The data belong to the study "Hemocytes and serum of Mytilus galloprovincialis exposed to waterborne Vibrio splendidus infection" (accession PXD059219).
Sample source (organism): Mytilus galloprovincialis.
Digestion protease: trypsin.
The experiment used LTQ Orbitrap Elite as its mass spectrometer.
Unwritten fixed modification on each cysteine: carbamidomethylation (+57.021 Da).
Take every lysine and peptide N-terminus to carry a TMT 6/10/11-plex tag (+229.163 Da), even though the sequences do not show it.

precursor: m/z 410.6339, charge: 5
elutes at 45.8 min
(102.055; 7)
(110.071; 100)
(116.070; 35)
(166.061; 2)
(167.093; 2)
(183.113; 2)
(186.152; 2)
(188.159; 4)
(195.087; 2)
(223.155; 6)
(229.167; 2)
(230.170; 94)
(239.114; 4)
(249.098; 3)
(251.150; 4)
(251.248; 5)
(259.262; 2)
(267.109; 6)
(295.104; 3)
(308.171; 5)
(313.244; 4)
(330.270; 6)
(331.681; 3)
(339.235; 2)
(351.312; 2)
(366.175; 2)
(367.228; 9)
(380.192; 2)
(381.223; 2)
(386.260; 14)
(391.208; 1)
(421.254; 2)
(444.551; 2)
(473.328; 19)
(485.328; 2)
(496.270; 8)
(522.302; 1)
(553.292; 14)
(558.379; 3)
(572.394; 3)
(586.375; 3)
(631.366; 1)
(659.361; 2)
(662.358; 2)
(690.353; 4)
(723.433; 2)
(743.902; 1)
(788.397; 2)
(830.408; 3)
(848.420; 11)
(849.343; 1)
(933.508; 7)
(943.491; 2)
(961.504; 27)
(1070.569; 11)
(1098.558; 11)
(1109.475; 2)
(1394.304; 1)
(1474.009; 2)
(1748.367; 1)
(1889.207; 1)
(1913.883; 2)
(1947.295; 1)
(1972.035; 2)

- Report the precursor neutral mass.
  Result 2048.133 Da; calc: (m/z − 1.00728) × 5.

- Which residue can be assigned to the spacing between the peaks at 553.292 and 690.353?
  The peaks are 137.061 apart, matching histidine (H) with residue mass 137.059.

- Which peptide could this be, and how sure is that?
  HEGHTGLHIHEVKP
Reliability: very strong
Next best: none

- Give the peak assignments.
  110.071: imm H, 230.170: whole tag, 116.070: y1, 961.504: b7, 473.328: y2, 553.292: b3, 1070.569: a8, 848.420: b6, 1098.558: b8, 367.228: b1, 496.270: b2, 102.055: imm E, 933.508: a7, 267.109: int HE, 223.155: int LH-28, 308.171: int GLH, 251.150: int LH, 690.353: b4, 239.114: int HT, 249.098: int HE-18, 830.408: b6-18, 586.375: int EVK, 572.394: y3, 339.235: a1, 167.093: int GH-28, 421.254: int GLHI, 366.175: int HEV, 943.491: b7-18, 195.087: int GH, 380.192: int IHE, 723.433: int HEVK, 662.358: a4